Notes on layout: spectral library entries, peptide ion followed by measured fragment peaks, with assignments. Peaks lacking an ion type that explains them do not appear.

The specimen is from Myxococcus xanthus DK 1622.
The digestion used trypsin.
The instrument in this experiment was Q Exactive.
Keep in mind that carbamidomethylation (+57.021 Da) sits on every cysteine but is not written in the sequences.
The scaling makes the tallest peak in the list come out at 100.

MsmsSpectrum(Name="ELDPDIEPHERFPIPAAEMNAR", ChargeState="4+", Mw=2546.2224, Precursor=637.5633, msms=[(175.119, 19, "y1+"), (185.093, 15, "int(DP-CO)"), (201.123, 10, "int(LD-CO)"), (213.087, 49, "int(DP)"), (215.139, 58, "a2+"), (225.123, 35, "b2-H2O+"), (229.119, 8, "int(LD)"), (240.134, 22, "int(PAA)"), (243.135, 11, "b2+"), (246.157, 7, "y2+"), (326.170, 16, "int(LDP)"), (328.114, 21, "int(DPD)"), (340.150, 11, "b3-H2O+"), (360.199, 12, "y3+"), (430.207, 51, "y8++"), (455.212, 14, "b4+"), (491.239, 29, "y4+"), (570.242, 8, "b5+"), (620.285, 19, "y5+"), (691.318, 38, "y6+"), (730.694, 13, "y19+++"), (762.356, 32, "y7+"), (819.907, 8, "y14++"), (859.409, 100, "y8+"), (868.439, 80, "y15++"), (923.950, 7, "y16-H2O++"), (932.960, 16, "y16++"), (989.490, 12, "y17++"), (1047.014, 9, "y18++")])
How sure: 99%